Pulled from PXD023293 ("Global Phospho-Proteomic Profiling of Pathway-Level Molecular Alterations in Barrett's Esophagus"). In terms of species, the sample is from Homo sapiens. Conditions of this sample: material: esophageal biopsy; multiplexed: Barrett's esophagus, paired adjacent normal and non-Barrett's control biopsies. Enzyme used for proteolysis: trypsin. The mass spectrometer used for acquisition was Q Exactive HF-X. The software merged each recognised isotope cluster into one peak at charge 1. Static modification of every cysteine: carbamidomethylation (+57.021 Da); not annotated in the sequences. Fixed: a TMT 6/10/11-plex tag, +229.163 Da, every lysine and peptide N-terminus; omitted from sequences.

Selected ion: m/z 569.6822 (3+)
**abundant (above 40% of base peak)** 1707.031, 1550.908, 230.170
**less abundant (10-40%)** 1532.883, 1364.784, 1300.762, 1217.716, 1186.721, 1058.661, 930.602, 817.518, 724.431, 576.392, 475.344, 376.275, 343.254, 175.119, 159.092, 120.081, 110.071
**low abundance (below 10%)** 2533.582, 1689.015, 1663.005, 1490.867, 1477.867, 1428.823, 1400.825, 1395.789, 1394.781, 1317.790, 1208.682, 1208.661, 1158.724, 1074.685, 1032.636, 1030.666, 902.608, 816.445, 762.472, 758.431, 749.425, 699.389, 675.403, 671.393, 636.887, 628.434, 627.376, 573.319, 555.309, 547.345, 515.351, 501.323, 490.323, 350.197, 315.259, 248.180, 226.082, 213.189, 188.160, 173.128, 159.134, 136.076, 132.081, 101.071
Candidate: IFGQANTTLKR
Reliability: confident, 99%
Other contenders: none
Formula: C71[13C]8H133N19[15N]2O20
Precursor mass error: +0.2 ppm
Share of listed intensity explained: 37%
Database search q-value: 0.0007
Protein match: Long-chain-fatty-acid--CoA ligase 1 (ACSL1, P33121)
Organism: Homo sapiens
Observed mass: 1706.025 Da
Residues the ladder does not order: A5-K10
Peak assignments: 1707.03 parent | 230.17 tag ion | 1364.78 y10 | 175.12 y1 | 343.25 b1 | 120.08 Imm-F | 1217.72 y9 | 675.40 b4 | 315.26 a1 | 101.07 Imm-Q | 490.32 b2 | 547.35 b3 | 1032.64 y7 | 515.35 y2-NH3 | 628.43 y3-NH3